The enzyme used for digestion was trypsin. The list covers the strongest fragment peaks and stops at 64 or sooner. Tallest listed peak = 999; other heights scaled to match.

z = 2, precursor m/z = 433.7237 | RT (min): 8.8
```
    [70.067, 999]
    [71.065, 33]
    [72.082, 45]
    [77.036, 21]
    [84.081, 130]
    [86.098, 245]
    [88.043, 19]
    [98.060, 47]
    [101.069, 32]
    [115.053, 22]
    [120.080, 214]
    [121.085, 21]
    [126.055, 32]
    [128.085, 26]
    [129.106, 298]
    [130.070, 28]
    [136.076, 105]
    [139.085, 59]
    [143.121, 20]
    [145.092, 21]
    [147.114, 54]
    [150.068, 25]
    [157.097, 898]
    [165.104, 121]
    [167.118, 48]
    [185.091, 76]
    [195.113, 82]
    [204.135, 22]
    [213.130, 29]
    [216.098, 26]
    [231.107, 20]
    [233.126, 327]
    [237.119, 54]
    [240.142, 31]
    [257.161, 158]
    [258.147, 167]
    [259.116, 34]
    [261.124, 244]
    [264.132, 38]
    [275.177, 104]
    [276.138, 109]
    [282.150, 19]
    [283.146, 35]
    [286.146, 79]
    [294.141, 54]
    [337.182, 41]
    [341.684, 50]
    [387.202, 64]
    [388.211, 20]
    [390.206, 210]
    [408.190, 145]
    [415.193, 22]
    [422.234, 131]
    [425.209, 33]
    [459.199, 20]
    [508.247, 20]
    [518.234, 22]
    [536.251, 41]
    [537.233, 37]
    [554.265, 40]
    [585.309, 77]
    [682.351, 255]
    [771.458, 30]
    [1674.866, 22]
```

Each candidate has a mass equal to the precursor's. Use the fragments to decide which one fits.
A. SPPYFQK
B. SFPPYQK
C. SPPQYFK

Answer: A
Number of matched b and y ions: 9 for A, 3 for B and 7 for C.

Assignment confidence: 99%
Marked peaks:
  70.07 imm P
  84.08 imm K-NH3
  101.07 imm Q
  120.08 imm F
  121.09 imm F isotope
  129.11 y1-H2O
  136.08 imm Y
  147.11 y1
  157.10 a2
  167.12 internal PP-CO
  185.09 b2
  195.11 internal PP
  233.13 internal PY-CO
  257.16 y2-H2O
  258.15 y2-NH3
  261.12 internal PY
  264.13 b3-H2O
  275.18 y2
  276.14 internal FQ
  282.15 b3
  341.68 y5^2+
  390.21 y6^2+
  408.19 internal PYF
  422.23 y3
  425.21 precursor-NH3^2+
  536.25 internal PYFQ
  585.31 y4
  682.35 y5